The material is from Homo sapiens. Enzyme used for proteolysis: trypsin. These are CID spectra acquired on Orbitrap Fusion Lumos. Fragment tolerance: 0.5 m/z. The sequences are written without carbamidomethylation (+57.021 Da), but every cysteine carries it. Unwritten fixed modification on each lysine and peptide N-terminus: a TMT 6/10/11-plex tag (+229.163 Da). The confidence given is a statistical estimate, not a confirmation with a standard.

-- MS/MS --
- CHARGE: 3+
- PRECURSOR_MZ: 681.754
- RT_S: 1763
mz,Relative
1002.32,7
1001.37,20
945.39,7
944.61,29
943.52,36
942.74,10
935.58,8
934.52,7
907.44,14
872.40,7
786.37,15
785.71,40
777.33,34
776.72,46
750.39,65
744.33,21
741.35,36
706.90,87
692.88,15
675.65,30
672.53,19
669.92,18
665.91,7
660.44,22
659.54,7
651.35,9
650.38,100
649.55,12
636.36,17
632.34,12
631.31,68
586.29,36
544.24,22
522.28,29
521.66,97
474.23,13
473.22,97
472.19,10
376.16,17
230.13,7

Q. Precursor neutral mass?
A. 2042.240 Da, obtained as 3 × (m/z − 1.00728).

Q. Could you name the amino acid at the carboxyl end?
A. The residue is lysine (K).

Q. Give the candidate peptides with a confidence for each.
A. LKNLDEQLSAPK
Certainty: near certain
Alternative assignments: none found

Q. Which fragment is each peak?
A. y1 at 376.16; y2 at 473.22; y2 iso1 at 474.23; b5(2+) at 521.66; y3 at 544.24; b6(2+) at 586.29; y4 at 631.31; y4 iso1 at 632.34; b7(2+) at 650.38; y10(2+) at 672.53; precursor-H2O(3+) at 675.65; b8(2+) at 706.90; b9-H2O(2+) at 741.35; y5 at 744.33; b9(2+) at 750.39; b10(2+) at 785.71; y6 at 872.40; y7 at 1001.37; y7 iso1 at 1002.32

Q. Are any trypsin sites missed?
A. The enzyme failed to cut after K2, giving a count of 1.

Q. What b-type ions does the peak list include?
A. b5, b6, b7, b8, b9 and b10.

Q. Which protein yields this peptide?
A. CCR4-NOT transcription complex subunit 1 (CNOT1, A5YKK6), residues 1309 to 1320.

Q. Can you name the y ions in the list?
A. y1, y2, y3, y4, y5, y6, y7 and y10.